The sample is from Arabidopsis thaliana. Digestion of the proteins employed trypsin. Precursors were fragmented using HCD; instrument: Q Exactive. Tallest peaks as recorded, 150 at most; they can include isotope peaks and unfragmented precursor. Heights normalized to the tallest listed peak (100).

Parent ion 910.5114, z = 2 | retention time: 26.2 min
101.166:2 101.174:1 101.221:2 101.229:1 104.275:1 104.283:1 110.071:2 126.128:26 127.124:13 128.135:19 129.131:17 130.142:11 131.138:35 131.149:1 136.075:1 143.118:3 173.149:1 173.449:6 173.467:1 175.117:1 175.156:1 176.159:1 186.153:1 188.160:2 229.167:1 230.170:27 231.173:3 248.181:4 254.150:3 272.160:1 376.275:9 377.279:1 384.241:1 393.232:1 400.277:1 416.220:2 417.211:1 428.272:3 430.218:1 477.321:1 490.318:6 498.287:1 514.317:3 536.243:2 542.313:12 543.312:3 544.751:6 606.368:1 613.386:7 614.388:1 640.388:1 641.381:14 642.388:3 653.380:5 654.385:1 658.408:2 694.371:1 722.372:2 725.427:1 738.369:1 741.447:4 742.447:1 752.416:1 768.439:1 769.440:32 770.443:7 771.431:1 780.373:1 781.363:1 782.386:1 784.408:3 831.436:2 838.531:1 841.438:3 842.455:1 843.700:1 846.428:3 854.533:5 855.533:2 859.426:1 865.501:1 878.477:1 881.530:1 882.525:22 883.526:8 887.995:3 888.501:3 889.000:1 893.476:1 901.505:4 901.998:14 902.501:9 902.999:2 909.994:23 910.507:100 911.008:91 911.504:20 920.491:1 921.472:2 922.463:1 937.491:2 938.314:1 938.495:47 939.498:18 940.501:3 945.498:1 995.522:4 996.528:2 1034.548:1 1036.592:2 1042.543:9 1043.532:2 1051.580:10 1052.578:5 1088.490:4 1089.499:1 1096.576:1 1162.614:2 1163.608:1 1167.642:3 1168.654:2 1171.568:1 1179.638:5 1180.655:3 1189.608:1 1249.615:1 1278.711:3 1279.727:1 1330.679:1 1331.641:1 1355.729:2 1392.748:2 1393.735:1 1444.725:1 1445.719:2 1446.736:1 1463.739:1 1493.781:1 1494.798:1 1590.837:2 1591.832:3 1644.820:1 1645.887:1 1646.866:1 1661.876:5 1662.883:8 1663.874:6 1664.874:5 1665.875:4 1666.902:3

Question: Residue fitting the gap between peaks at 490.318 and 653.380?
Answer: Delta = 163.062; match: tyrosine (Y) (residue mass 163.063).

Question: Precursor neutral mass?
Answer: 1819.008 Da, where the mass equals 2 times (m/z − 1.00728).

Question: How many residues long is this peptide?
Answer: The peptide is 12 residues long.

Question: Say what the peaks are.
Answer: 376.275: y1; 490.318: y2; 653.380: y3; 841.438: y5; 938.495: y6; 1051.580: y7; 1179.638: y8; 1278.711: y9; 1392.748: y10; 1493.781: y11; 428.272: b2; 542.313: b3; 641.381: b4; 769.440: b5; 882.525: b6; 1036.592: b8; 1167.642: b9; 1444.725: b11; 921.472: y6-NH3; 1034.548: y7-NH3; 1162.614: y8-NH3; 752.416: b5-NH3; 865.501: b6-NH3; 400.277: a2; 514.317: a3; 613.386: a4; 741.447: a5; 854.533: a6; 901.505: precursor-H2O++; 901.998: precursor-NH3++; 910.507: precursor++; 136.075: immonium Y; 230.170: whole tag; 126.128: tag reporter; 127.124: tag reporter; 128.135: tag reporter; 129.131: tag reporter; 130.142: tag reporter; 131.138: tag reporter; 131.149: tag reporter; 231.173: whole tag isotope; 377.279: y1 isotope; 543.312: b3 isotope; 614.388: a4 isotope; 642.388: b4 isotope; 654.385: y3 isotope; 742.447: a5 isotope; 770.443: b5 isotope; 855.533: a6 isotope; 883.526: b6 isotope; 902.501: precursor-NH3++ isotope; 902.999: precursor-NH3++ 2nd isotope; 911.008: precursor++ isotope; 911.504: precursor++ 2nd isotope; 939.498: y6 isotope; 940.501: y6 2nd isotope; 1052.578: y7 isotope; 1163.608: y8-NH3 isotope; 1168.654: b9 isotope; 1445.719: b11 isotope

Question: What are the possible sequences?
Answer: [+229.1629]-PTNVQLPGMYNK[+229.1629] - almost certain

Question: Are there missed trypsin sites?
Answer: No, none.

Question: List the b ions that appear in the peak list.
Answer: b2, b3, b4, b5, b6, b8, b9 and b11.

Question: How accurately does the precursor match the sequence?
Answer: Calculated m/z: 910.5107; error: +0.8 ppm.